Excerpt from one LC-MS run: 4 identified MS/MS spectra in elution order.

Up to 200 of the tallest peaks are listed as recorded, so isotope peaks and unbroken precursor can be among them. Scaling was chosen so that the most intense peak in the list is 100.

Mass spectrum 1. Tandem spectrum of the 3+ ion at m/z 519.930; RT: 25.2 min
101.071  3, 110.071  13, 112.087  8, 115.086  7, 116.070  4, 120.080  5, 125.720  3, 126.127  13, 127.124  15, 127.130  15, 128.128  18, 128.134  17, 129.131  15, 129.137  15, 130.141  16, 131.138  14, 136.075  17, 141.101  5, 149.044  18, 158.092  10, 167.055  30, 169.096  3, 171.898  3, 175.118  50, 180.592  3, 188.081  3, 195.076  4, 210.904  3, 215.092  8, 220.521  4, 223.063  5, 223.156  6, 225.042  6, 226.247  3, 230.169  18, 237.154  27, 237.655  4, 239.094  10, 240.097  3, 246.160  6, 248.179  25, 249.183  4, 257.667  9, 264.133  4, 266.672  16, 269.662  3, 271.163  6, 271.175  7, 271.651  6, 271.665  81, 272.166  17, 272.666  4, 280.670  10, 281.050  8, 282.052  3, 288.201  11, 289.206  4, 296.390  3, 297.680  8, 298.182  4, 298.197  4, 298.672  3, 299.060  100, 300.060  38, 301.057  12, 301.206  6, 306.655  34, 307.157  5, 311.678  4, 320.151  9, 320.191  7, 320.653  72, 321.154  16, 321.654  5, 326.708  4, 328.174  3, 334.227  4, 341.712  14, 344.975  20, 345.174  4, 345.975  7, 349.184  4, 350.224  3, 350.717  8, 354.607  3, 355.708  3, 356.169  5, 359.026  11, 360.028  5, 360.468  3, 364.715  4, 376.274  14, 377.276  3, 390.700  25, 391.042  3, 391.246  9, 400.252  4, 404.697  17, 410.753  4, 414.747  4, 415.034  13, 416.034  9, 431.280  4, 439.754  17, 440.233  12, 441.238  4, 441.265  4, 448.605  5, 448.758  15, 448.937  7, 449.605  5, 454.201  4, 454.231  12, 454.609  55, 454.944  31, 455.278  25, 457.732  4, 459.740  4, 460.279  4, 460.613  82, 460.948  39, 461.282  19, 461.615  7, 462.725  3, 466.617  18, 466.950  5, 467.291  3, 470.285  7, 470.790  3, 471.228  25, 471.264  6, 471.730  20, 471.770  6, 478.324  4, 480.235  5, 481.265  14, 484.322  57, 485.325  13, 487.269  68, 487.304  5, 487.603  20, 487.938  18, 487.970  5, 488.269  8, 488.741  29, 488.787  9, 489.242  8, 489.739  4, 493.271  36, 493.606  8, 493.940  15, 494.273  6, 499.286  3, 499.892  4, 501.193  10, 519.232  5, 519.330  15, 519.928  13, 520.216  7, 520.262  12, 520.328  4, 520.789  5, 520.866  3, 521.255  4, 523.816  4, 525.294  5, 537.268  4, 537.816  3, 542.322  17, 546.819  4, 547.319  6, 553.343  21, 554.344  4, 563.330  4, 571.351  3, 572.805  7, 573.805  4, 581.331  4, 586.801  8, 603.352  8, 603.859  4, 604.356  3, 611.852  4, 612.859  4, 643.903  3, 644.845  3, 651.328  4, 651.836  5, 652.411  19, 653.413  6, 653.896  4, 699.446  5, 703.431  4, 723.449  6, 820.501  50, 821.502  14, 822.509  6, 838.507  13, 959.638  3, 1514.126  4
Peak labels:
- imm R-NH3, 112.087
- tag reporter, 126.127
- tag reporter, 127.124
- tag reporter, 127.130
- tag reporter, 128.128
- tag reporter, 128.134
- tag reporter, 129.131
- tag reporter, 129.137
- tag reporter, 130.141
- tag reporter, 131.138
- y1-NH3, 158.092
- y1, 175.118
- cleaved tag, 230.169
- b2^2, 237.154
- b2^2 iso1, 237.655
- y2-NH3, 271.175
- b3-H3PO4^2, 271.665
- b3-H3PO4^2 iso1, 272.166
- b3-H3PO4^2 iso2, 272.666
- y2, 288.201
- y2 iso1, 289.206
- b4-H3PO4^2, 320.191
- b3^2, 320.653
- b3^2 iso1, 321.154
- b3^2 iso2, 321.654
- y6-H3PO4^2, 326.708
- b5-H3PO4^2, 355.708
- b5^2, 404.697
- y8-H3PO4^2, 410.753
- b6^2, 454.231
- y8^2, 459.740
- y4-NH3, 467.291
- y4, 484.322
- y4 iso1, 485.325
- parent-H3PO4^3, 487.269
- parent-H3PO4^3 iso1, 487.603
- parent-H3PO4^3 iso2, 487.938
- parent-H3PO4^3 iso3, 488.269
- b7-H3PO4^2, 488.741
- b7-H3PO4^2 iso1, 489.242
- parent^3, 519.928
- parent^3 iso1, 520.262
- b8-H3PO4^2, 537.268
- b3-H3PO4, 542.322
- y5-H3PO4, 553.343
- y5-H3PO4 iso1, 554.344
- b9-H3PO4^2, 586.801
- y6-H3PO4, 652.411
- y6-H3PO4 iso1, 653.413
- y7-H3PO4, 723.449
- y8-H3PO4, 820.501
- y8-H3PO4 iso1, 821.502
- y8-H3PO4 iso2, 822.509
Matches:
1. (tmt)-SRS(ph)PAVS(ph)PVLR (0.98)

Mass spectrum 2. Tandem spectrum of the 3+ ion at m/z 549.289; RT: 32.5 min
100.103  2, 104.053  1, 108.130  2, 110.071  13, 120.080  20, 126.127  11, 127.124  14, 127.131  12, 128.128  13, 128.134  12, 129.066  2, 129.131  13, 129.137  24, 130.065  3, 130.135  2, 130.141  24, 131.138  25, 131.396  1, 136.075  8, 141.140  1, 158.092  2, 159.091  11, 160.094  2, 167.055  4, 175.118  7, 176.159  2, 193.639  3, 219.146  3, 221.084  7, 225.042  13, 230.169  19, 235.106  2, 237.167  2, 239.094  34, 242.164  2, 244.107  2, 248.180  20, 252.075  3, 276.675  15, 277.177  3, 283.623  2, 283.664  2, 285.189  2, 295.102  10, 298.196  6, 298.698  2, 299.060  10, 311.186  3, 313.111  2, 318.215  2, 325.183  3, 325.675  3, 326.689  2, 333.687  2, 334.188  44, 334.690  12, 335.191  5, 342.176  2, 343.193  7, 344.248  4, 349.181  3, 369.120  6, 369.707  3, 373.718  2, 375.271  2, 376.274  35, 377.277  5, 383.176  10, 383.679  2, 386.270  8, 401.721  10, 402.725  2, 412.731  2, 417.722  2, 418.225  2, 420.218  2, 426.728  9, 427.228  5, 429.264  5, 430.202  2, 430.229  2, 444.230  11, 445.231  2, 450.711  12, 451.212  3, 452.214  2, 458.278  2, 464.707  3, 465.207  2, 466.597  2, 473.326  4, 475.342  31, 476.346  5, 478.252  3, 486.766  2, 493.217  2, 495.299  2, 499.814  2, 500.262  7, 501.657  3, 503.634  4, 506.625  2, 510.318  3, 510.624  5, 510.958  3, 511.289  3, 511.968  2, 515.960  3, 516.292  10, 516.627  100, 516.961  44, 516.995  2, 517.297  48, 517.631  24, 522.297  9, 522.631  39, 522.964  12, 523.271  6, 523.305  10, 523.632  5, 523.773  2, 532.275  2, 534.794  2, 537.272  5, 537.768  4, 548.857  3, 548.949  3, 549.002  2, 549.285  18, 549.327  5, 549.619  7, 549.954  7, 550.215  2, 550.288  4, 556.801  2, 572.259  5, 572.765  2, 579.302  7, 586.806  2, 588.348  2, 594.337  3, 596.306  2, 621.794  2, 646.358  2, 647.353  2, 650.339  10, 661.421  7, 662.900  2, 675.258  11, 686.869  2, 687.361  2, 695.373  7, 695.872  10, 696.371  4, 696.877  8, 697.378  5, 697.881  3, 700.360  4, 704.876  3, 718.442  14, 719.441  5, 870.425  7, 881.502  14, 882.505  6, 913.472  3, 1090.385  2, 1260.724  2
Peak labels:
- tag reporter, 126.127
- tag reporter, 127.124
- tag reporter, 127.131
- tag reporter, 128.128
- tag reporter, 128.134
- tag reporter, 129.131
- tag reporter, 129.137
- tag reporter, 130.135
- tag reporter, 130.141
- tag reporter, 131.138
- imm Y, 136.075
- imm W, 159.091
- imm W iso1, 160.094
- b1^2, 193.639
- cleaved tag, 230.169
- b2^2, 242.164
- b3-H3PO4^2, 276.675
- b3-H3PO4^2 iso1, 277.177
- b4-H3PO4^2, 334.188
- b4-H3PO4^2 iso1, 334.690
- b4-H3PO4^2 iso2, 335.191
- y1, 376.274
- y1 iso1, 377.277
- b4^2, 383.176
- b4^2 iso1, 383.679
- b1, 386.270
- b6-H3PO4^2, 444.230
- b5^2, 464.707
- b5^2 iso1, 465.207
- y2, 475.342
- y2 iso1, 476.346
- b6^2, 493.217
- parent-H3PO4^3, 516.627
- parent-H3PO4^3 iso1, 516.961
- parent-H3PO4^3 iso2, 517.297
- parent-H3PO4^3 iso3, 517.631
- b7-H3PO4^2, 537.272
- b7-H3PO4^2 iso1, 537.768
- parent^3, 549.285
- parent^3 iso1, 549.619
- parent^3 iso2, 549.954
- parent^3 iso3, 550.288
- b8-H3PO4^2, 586.806
- y8-H2O^2, 621.794
- y3, 661.421
- y4, 718.442
- y4 iso1, 719.441
- y5, 881.502
- y5 iso1, 882.505
Matches:
1. (tmt)-RPS(ph)DYGWVK(tmt) (0.99)

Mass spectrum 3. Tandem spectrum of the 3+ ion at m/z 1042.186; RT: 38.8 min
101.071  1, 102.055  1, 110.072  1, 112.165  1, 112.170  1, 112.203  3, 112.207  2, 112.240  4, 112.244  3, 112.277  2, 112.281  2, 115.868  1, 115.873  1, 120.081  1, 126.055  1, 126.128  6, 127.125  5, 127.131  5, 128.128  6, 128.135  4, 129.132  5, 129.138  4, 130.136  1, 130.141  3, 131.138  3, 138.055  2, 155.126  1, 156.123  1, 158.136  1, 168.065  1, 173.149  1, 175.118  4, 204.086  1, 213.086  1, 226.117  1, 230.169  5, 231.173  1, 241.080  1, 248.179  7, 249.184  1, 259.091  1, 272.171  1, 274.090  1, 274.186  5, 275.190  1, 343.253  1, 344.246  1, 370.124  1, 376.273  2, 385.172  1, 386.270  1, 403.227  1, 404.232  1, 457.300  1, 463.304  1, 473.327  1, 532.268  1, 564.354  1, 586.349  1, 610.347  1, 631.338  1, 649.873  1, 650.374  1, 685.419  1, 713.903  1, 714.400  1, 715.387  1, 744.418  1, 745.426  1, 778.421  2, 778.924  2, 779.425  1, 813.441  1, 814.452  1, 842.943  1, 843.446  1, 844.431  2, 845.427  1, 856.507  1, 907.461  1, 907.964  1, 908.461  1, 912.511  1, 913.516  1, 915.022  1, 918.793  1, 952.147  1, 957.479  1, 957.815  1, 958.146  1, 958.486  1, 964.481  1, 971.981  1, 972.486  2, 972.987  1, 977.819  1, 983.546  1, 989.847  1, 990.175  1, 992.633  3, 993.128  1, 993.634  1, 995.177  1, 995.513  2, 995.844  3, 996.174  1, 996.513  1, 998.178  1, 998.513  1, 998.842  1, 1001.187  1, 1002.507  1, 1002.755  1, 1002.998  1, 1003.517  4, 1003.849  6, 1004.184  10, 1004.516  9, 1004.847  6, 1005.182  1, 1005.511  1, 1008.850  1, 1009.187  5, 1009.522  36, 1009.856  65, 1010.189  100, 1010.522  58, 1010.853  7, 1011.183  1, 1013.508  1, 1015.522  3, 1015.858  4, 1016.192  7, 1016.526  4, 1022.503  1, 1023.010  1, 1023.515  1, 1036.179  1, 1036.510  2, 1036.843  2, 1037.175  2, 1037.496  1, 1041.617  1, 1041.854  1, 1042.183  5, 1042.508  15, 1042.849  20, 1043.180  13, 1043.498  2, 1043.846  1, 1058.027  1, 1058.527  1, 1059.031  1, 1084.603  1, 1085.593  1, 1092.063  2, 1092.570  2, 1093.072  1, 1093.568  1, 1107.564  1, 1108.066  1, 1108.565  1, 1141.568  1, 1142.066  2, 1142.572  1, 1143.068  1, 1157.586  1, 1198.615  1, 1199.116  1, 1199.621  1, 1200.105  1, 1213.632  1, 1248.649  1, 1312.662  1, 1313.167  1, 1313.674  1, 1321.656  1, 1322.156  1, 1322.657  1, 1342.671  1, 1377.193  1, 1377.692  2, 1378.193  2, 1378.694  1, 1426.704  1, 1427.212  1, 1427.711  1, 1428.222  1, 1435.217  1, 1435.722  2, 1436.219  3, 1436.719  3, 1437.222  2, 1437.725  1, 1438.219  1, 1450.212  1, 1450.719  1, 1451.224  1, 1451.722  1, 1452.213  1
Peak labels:
- imm Q, 101.071
- imm E, 102.055
- tag reporter, 126.128
- tag reporter, 127.125
- tag reporter, 127.131
- tag reporter, 128.128
- tag reporter, 128.135
- tag reporter, 129.132
- tag reporter, 129.138
- tag reporter, 130.136
- tag reporter, 130.141
- tag reporter, 131.138
- y1, 175.118
- cleaved tag, 230.169
- cleaved tag iso1, 231.173
- int. EE-H2O, 241.080
- int. EE, 259.091
- y2, 274.186
- y2 iso1, 275.190
- b1, 386.270
- y3, 403.227
- y3 iso1, 404.232
- b2, 457.300
- y4, 532.268
- b3, 586.349
- y5, 631.338
- b7^2, 649.873
- b7^2 iso1, 650.374
- b8^2, 713.903
- b8^2 iso1, 714.400
- b4, 715.387
- y6, 744.418
- y6 iso1, 745.426
- b9^2, 778.421
- b9^2 iso1, 778.924
- b9^2 iso2, 779.425
- y7-H3PO4, 813.441
- b10^2, 842.943
- b10^2 iso1, 843.446
- b5, 844.431
- b5 iso1, 845.427
- b11^2, 907.461
- b11^2 iso1, 907.964
- b11^2 iso2, 908.461
- y8-H3PO4, 912.511
- y8-H3PO4 iso1, 913.516
- b12^2, 971.981
- b12^2 iso1, 972.486
- b12^2 iso2, 972.987
- y9-H3PO4, 983.546
- parent-H3PO4^3, 1009.522
- parent-H3PO4^3 iso1, 1009.856
- parent-H3PO4^3 iso2, 1010.189
- parent-H3PO4^3 iso3, 1010.522
- b13-H2O^2, 1013.508
- b13^2, 1022.503
- b13^2 iso1, 1023.010
- b13^2 iso2, 1023.515
- parent-H2O^3, 1036.179
- parent-H2O^3 iso1, 1036.510
- parent-H2O^3 iso2, 1036.843
- parent-H2O^3 iso3, 1037.175
- parent^3, 1042.183
- parent^3 iso1, 1042.508
- parent^3 iso2, 1042.849
- parent^3 iso3, 1043.180
- b14^2, 1058.027
- b14^2 iso1, 1058.527
- b14^2 iso2, 1059.031
- y10-H3PO4, 1084.603
- y17-H3PO4^2, 1092.063
- y17-H3PO4^2 iso1, 1092.570
- y17-H3PO4^2 iso2, 1093.072
- y17-H3PO4^2 iso3, 1093.568
- b15^2, 1107.564
- b15^2 iso1, 1108.066
- b15^2 iso2, 1108.565
- b16-H3PO4^2, 1142.066
- b16-H3PO4^2 iso1, 1142.572
- b16-H3PO4^2 iso2, 1143.068
- b17-H3PO4^2, 1198.615
- b17-H3PO4^2 iso1, 1199.116
- b17-H3PO4^2 iso2, 1199.621
- y11-H3PO4, 1213.632
- b19-H3PO4^2, 1312.662
- b19-H3PO4^2 iso1, 1313.167
- b19-H3PO4^2 iso2, 1313.674
- y12-H3PO4, 1342.671
- b20-H3PO4^2, 1377.193
- b20-H3PO4^2 iso1, 1377.692
- b20-H3PO4^2 iso2, 1378.193
- b20-H3PO4^2 iso3, 1378.694
Matches:
1. (tmt)-RAEEEPK(tmt)QEEEETAVS(ph)LVEEVR (0.99)

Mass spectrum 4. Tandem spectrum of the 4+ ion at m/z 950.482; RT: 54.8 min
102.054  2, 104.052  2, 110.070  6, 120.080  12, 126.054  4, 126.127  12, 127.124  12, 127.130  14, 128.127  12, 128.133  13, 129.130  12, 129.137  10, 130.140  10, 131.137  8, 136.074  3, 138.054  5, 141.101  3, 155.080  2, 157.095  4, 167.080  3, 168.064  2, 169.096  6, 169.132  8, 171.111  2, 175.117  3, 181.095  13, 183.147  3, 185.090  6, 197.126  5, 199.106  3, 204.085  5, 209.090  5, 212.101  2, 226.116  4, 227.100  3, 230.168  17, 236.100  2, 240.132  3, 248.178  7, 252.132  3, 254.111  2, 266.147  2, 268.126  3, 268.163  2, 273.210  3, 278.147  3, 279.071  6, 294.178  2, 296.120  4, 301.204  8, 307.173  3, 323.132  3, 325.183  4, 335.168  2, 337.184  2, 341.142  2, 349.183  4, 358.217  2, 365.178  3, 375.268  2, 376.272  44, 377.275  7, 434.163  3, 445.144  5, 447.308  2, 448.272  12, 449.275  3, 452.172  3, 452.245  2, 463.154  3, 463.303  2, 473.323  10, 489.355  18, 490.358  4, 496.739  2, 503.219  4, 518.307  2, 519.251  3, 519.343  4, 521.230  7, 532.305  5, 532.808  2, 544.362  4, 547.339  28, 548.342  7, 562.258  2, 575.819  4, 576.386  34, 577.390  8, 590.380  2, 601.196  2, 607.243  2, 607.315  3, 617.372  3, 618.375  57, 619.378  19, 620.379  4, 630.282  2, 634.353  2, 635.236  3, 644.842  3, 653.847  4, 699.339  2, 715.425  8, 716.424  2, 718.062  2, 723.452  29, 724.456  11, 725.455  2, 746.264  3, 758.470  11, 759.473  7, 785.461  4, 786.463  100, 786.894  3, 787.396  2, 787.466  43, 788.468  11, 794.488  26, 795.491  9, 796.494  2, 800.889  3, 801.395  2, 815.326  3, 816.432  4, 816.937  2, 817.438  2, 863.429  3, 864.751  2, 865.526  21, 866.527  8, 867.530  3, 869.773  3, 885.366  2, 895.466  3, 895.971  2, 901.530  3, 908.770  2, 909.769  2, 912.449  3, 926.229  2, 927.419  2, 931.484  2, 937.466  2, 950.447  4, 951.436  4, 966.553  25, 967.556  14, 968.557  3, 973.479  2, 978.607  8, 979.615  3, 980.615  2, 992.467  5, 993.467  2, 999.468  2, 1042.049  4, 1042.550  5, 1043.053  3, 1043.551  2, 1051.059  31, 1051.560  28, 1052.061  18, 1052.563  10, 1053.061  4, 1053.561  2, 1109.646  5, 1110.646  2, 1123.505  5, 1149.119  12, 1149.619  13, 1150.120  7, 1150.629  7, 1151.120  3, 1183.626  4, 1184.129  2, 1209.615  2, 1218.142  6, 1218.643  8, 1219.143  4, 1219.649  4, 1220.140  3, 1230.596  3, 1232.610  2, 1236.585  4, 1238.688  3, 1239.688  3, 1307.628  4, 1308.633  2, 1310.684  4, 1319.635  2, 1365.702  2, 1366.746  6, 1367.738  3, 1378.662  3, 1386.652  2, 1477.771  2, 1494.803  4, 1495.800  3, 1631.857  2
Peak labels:
- imm E, 102.054
- imm M, 104.052
- imm H, 110.070
- imm F, 120.080
- tag reporter, 126.127
- tag reporter, 127.124
- tag reporter, 127.130
- tag reporter, 128.127
- tag reporter, 128.133
- tag reporter, 129.130
- tag reporter, 129.137
- tag reporter, 130.140
- tag reporter, 131.137
- int. AP-CO, 141.101
- int. PS-CO, 157.095
- int. PS-H2O, 167.080
- int. AP, 169.096
- int. PV-CO, 169.132
- int. VA, 171.111
- int. PT-H2O, 181.095
- int. PS, 185.090
- int. PV, 197.126
- int. PT, 199.106
- cleaved tag, 230.168
- int. APA, 240.132
- int. PAP, 266.147
- int. VAP, 268.163
- a1, 273.210
- int. PT(ph), 279.071
- int. PVP, 294.178
- b1, 301.204
- int. APAP, 337.184
- y1, 376.272
- y1 iso1, 377.275
- b2, 448.272
- b2 iso1, 449.275
- int. PT(ph)PS, 463.154
- y2, 489.355
- y2 iso1, 490.358
- a3, 519.343
- b3, 547.339
- b3 iso1, 548.342
- y3, 576.386
- y3 iso1, 577.390
- a4, 590.380
- int. PTLSAH, 607.315
- b4, 618.375
- b4 iso1, 619.378
- b4 iso2, 620.379
- int. PSSS(ph)PV, 635.236
- b5, 715.425
- b5 iso1, 716.424
- y4, 723.452
- y4 iso1, 724.456
- y4 iso2, 725.455
- a6, 758.470
- a6 iso1, 759.473
- b6, 786.463
- b6 iso1, 787.466
- b6 iso2, 788.468
- y5, 794.488
- y5 iso1, 795.491
- y5 iso2, 796.494
- y12^2, 816.432
- y12^2 iso1, 816.937
- y12^2 iso2, 817.438
- y6, 865.526
- y6 iso1, 866.527
- y6 iso2, 867.530
- y14^2, 895.466
- y14^2 iso1, 895.971
- y23^3, 912.449
- b8-H3PO4, 966.553
- b8-H3PO4 iso1, 967.556
- b8-H3PO4 iso2, 968.557
- y7, 978.607
- y7 iso1, 979.615
- y7 iso2, 980.615
- y17-H2O^2, 1042.049
- y17-H2O^2 iso1, 1042.550
- y17-H2O^2 iso2, 1043.053
- y17-H2O^2 iso3, 1043.551
- y17^2, 1051.059
- y17^2 iso1, 1051.560
- y17^2 iso2, 1052.061
- y17^2 iso3, 1052.563
- y8, 1109.646
- y8 iso1, 1110.646
- y19^2, 1149.119
- y19^2 iso1, 1149.619
- y19^2 iso2, 1150.120
- y19^2 iso3, 1150.629
- y20-H3PO4^2, 1183.626
- y20-H3PO4^2 iso1, 1184.129
- b10-H2O, 1230.596
- y20^2, 1232.610
- y9, 1238.688
- y9 iso1, 1239.688
- y10, 1366.746
- y10 iso1, 1367.738
- y11-NH3, 1477.771
- y11, 1494.803
- y11 iso1, 1495.800
- y12, 1631.857
Matches:
1. (tmt)-AFVAPAPT(ph)PSSS(ph)PVPTLSAHQQEMLAAFSLK(tmt) (0.90)

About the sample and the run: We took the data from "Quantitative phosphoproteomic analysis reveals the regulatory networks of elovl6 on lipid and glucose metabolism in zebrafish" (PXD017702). Origin (species): Danio rerio. The study asks how loss of the fatty acid elongase elovl6 rewires lipid and glucose metabolism in zebrafish liver. Livers of wild-type and elovl6 knockout fish (three fish pooled per sample, three samples per genotype) were analysed by transcriptomics, TMT proteomics and TMT phosphoproteomics. These runs are high-pH fractions of one TMT-labelled, phosphopeptide-enriched pool holding both genotypes. Sample conditions: material: liver; extract: IMAC phosphopeptide enrichment; tmt mix: wild type and elovl6 knockout livers. Proteins were proteolysed with trypsin. Fragment spectra were generated by HCD and measured on Q Exactive Plus.